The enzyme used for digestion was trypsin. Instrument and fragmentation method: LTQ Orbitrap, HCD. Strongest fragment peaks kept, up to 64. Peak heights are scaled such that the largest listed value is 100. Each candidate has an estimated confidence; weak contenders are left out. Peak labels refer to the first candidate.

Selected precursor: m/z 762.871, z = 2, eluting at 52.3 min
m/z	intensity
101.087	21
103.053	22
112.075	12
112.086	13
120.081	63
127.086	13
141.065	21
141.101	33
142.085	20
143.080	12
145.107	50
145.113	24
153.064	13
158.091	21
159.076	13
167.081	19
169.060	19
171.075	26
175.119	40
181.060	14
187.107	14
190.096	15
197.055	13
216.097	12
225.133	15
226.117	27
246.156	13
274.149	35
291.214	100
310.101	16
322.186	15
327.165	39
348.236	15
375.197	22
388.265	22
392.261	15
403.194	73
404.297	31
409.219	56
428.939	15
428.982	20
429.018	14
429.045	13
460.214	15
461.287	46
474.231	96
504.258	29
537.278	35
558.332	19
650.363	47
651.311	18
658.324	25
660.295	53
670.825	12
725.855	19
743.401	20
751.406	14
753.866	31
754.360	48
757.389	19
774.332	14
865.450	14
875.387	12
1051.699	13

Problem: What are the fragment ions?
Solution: {"175.119": "y1", "322.186": "y2", "409.219": "y3", "537.278": "y4", "650.363": "y5", "751.406": "y6", "865.450": "y7", "274.149": "b1", "403.194": "b2", "474.231": "b3", "660.295": "b4", "774.332": "b5", "875.387": "b6", "158.091": "y1-NH3", "246.156": "a1", "375.197": "a2", "753.866": "precursor-H2O^2", "754.360": "precursor-NH3^2", "216.097": "int. NT", "112.086": "immonium R-NH3", "120.081": "immonium F"}

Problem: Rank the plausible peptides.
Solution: [iTRAQ4plex]-EEAE[Carbamidomethyl]NTLQSFR - 90%

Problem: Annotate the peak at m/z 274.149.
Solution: The ion b1 gives the peak at m/z 274.149; it corresponds to the first residue (E), charge 1+.

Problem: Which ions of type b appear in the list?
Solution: b1, b2, b3, b4, b5 and b6.

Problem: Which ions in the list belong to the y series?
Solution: y1, y2, y3, y4, y5, y6 and y7.

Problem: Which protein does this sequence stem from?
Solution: Vimentin (VIM, P08670), residues 197 to 207.